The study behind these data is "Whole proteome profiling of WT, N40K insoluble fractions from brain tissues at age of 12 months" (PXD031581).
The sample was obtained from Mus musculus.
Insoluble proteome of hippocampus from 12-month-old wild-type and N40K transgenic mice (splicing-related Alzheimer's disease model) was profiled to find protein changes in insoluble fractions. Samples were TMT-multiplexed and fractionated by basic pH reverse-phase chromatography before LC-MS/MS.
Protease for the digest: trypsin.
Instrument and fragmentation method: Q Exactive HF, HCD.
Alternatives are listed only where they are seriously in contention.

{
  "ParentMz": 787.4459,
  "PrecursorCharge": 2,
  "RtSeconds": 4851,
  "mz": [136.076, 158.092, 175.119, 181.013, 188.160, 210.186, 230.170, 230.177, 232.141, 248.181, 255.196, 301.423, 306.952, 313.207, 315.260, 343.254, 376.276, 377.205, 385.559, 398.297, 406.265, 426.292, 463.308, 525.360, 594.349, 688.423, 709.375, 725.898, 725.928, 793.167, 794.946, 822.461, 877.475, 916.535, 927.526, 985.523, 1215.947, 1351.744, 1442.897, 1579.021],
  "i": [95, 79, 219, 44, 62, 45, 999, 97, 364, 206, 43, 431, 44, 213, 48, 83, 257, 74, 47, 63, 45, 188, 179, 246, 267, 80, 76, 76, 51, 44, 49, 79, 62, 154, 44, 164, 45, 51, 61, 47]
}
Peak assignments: 376.276 = y1 +K[+229.1629] | 463.308 = y2 +S | 594.349 = y3 +M | 709.375 = y4 +D | 822.461 = y5 +L | 985.523 = y6 +Y | 377.205 = b1 +[+229.1629]-M[+15.9949] | 426.292 = b2-CH4SO | 525.360 = b3-CH4SO | 688.423 = b4-CH4SO | 916.535 = b6-CH4SO | 136.076 = Y immonium | 230.170 = tag ion
Match: [+229.1629]-M[+15.9949]LVYLDMSK[+229.1629] [0.90]
Modified residues: a TMT 6/10/11-plex tag on the N-terminus, oxidation on M1 and a TMT 6/10/11-plex tag on K9 | Formula: C65[13C]8H122N12[15N]2O19S2 | Precursor mass error: +7.1 ppm | Intensity explained: 52% | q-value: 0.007 | Protein match: Leucine-rich repeat-containing protein 7 (Lrrc7, Q80TE7) | Species: Mus musculus | Stretches of unproven order: L2-V3